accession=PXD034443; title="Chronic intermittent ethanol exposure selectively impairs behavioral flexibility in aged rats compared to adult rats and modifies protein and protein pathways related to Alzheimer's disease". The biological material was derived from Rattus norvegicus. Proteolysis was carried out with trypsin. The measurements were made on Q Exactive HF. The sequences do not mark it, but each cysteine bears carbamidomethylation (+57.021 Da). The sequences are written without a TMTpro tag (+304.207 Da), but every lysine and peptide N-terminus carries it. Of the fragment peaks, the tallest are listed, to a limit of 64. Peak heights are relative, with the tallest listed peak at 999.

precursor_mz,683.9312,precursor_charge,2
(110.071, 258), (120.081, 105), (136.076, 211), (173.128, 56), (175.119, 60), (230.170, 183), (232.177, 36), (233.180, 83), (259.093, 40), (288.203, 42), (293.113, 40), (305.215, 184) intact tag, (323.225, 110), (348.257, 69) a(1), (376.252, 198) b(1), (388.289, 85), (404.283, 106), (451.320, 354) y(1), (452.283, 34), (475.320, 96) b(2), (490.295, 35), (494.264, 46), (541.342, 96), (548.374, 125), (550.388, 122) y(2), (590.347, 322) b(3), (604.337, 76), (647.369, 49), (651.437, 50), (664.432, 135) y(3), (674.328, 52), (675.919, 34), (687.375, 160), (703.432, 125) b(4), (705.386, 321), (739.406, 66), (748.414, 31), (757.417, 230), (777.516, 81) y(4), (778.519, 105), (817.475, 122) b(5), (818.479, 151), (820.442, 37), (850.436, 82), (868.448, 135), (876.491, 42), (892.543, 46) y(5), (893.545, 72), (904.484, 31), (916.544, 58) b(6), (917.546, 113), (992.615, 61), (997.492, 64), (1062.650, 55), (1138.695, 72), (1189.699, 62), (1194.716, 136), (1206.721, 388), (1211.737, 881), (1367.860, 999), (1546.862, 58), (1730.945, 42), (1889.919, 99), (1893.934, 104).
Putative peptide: AVDLNVK
Confidence in the match: 99%
Lower-ranked matches: none in contention
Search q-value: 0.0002
Protein: Mitochondrial intermediate peptidase (Mipep, Q01992)
Protein's organism: Rattus norvegicus
Residues the ladder does not order: none